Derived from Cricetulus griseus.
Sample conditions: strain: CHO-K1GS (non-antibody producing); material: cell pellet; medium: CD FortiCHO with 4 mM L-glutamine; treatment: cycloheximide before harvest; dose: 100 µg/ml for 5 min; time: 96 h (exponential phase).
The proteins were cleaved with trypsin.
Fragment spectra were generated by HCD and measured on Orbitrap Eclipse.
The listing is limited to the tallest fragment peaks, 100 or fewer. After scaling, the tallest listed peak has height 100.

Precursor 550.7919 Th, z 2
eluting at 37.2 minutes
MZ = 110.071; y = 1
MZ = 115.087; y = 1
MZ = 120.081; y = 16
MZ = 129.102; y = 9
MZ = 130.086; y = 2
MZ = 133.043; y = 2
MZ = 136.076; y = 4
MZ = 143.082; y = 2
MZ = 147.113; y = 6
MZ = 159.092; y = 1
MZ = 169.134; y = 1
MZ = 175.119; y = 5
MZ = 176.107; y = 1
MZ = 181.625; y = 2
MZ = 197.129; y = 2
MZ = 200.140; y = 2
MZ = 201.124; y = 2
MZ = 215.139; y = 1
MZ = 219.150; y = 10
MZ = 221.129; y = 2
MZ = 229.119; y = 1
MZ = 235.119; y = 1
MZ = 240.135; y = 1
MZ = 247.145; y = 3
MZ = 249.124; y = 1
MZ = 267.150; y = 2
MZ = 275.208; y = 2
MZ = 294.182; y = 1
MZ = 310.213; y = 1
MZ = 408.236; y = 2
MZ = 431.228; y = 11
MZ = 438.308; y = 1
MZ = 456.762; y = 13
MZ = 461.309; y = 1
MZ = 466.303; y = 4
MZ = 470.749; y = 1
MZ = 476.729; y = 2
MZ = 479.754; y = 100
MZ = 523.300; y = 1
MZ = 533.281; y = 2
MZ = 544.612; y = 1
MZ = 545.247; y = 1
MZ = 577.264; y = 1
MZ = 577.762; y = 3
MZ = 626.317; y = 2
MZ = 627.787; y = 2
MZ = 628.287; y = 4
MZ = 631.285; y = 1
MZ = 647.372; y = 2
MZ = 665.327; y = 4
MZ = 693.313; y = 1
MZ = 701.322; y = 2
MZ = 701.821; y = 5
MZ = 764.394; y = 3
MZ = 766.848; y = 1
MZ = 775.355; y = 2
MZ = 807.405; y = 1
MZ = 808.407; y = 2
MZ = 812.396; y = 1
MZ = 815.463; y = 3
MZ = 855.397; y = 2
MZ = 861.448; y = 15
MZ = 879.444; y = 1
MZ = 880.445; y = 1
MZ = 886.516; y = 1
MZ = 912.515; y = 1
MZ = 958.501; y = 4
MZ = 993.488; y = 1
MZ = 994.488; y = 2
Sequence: AAPPVSSASWK - 99%
Mods: none | Monoisotopic mass: 1099.5662 Da | Precursor mass error: +2.8 ppm | Matched intensity: 56% | Protein match: Chromosome alignment-maintaining phosphoprotein 1 (Champ1, A0A9J7EZD3) | Residues: 338-348 | Measured neutral mass: 1099.569 Da | Stretches of unproven order: S6-W10
Fragment annotation: 479.754 [y9++]; 861.448 [y8+]; 431.228 [y8++]; 129.102 [y1-H2O+]; 147.113 [y1+]; 958.501 [y9+]; 665.327 [y6+]; 764.394 [y7+]; 130.086 [y1-NH3+]; 197.129 [internal PV]; 143.082 [b2+]; 240.135 [b3+]; 470.749 [y9-H2O++]; 115.087 [a2+]; 169.134 [internal PV-CO]; 159.092 [W immonium]; 294.182 [internal PPV]